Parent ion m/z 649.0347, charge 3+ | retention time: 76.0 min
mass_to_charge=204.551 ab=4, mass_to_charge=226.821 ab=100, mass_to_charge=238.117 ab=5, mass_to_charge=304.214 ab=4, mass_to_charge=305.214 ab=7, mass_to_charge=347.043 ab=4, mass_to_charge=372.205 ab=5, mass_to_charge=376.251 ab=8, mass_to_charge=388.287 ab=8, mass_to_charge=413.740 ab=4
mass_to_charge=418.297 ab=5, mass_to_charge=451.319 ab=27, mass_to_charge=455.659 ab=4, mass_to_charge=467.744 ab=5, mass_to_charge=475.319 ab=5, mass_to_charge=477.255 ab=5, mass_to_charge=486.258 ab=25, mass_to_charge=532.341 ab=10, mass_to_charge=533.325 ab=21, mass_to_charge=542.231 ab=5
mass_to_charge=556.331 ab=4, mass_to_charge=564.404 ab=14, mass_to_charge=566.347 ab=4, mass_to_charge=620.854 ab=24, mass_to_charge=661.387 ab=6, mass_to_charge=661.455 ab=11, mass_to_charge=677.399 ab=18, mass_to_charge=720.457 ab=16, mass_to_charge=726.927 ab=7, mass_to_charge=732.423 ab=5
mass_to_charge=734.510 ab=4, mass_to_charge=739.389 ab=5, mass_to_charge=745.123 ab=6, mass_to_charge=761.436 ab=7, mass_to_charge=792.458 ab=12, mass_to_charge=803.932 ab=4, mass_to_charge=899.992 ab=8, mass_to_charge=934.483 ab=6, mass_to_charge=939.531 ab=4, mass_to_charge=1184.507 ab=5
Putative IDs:
- [+304.2071]-AVGPYFDETPLK[+304.2071] (99%)
Monoisotopic mass: 1944.0854 Da; Mass error: -1.6 ppm; Intensity explained: 23%; Precursor neutral mass: 1944.082 Da; Order not shown by the fragments: P4-Y5, D7-T9
Ions assigned:
| m/z | ion |
|---|---|
| 451.319 | y1 |
| 564.404 | y2 |
| 792.458 | b5 |
| 661.455 | y3 |
| 532.341 | b3 |
| 376.251 | b1 |
| 305.214 | whole tag |
| 475.319 | b2 |
| 939.531 | b6 |

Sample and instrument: Digestion protease: trypsin. What were the spectra measured on? Orbitrap Fusion Lumos.